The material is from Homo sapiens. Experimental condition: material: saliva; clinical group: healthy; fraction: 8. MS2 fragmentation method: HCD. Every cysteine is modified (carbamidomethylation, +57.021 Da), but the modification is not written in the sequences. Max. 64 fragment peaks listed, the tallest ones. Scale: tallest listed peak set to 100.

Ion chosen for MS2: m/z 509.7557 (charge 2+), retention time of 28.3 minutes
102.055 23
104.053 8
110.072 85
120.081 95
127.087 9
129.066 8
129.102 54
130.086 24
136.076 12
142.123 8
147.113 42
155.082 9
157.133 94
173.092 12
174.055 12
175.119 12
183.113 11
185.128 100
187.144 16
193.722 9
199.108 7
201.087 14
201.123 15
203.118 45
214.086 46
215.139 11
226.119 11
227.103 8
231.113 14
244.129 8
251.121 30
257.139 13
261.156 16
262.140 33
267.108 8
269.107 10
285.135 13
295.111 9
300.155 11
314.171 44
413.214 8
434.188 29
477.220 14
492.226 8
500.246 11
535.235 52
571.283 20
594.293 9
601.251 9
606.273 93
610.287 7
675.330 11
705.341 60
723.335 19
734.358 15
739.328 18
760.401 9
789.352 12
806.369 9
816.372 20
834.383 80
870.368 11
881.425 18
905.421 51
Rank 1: LAEVATGDDK (99%)
PTMs: none; Molecular formula: C42H71N11O18; Mass error: -1.0 ppm; Matched intensity: 53%; Bonds covered: 8 of 9; Species: Homo sapiens; Residues the ladder does not order: G7-D8
Peak identities: 147.113 y1; 262.140 y2; 434.188 y4; 535.235 y5; 606.273 y6; 705.341 y7; 834.383 y8; 905.421 y9; 185.128 b2; 314.171 b3; 129.102 y1-H2O; 130.086 y1-NH3; 244.129 y2-H2O; 816.372 y8-H2O; 157.133 a2; 155.082 int. AT-H2O; 173.092 int. AT; 201.087 int. AE; 300.155 int. AEV; 102.055 Imm-E